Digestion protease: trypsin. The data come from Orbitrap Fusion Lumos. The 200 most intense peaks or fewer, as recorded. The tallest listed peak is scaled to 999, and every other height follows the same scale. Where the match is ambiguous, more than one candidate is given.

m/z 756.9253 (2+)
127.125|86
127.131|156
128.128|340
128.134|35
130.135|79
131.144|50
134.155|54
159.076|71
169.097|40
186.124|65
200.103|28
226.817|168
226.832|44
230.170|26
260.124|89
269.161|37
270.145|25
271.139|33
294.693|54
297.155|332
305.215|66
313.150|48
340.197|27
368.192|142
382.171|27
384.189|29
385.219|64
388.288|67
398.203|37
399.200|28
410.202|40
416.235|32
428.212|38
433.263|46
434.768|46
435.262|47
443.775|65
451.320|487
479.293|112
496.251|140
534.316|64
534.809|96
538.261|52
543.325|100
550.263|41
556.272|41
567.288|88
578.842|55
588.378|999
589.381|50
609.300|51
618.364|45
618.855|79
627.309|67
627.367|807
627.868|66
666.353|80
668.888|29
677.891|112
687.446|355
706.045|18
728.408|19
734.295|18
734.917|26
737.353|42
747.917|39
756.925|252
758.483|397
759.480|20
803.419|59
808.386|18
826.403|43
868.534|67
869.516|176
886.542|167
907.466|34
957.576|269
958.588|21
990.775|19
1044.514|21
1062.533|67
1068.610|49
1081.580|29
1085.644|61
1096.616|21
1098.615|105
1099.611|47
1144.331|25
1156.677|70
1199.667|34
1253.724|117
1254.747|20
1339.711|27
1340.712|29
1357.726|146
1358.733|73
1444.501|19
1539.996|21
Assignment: SATPAQAQAVHK[TMTpro]
Probability correct: 99%
Modifications: a TMTpro tag on K12 | Calculated monoisotopic mass: 1511.8381 Da | Precursor error: -1.3 ppm | Share of listed intensity explained: 75% | Bond coverage: 9 of 11 | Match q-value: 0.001 | Neutral mass: 1511.836 Da | Order not fixed by the main ion series: S1-A2, Q8-A9
Matched peaks:
reporter ion	127.125
reporter ion	127.131
reporter ion	128.128
reporter ion	128.134
reporter ion	130.135
reporter ion	131.144
reporter ion	134.155
b2	159.076
internal PA	169.097
internal AQ	200.103
b3	260.124
internal ATP	270.145
internal AQA	271.139
internal PAQ	297.155
cleaved tag	305.215
internal PAQA	368.192
internal TPAQ	398.203
internal AQAQ	399.200
b5-H2O	410.202
b5	428.212
y1	451.320
y6²⁺	479.293
internal PAQAQ	496.251
y7-NH3²⁺	534.809
b6-H2O	538.261
y7²⁺	543.325
b6	556.272
internal PAQAQA	567.288
y8²⁺	578.842
y2	588.378
y2 M+1	589.381
b7-H2O	609.300
y9-NH3²⁺	618.855
b7	627.309
y9²⁺	627.367
y9²⁺ M+1	627.868
y10-H2O²⁺	668.888
y10²⁺	677.891
y3	687.446
b8-H2O	737.353
precursor-H2O²⁺	747.917
precursor²⁺	756.925
b9-H2O	808.386
b9	826.403
y5-NH3	869.516
y5	886.542
b10-H2O	907.466
y6	957.576
y6 M+1	958.588
b11-H2O	1044.514
b11	1062.533
y7-NH3	1068.610
y7	1085.644
y8	1156.677
y9	1253.724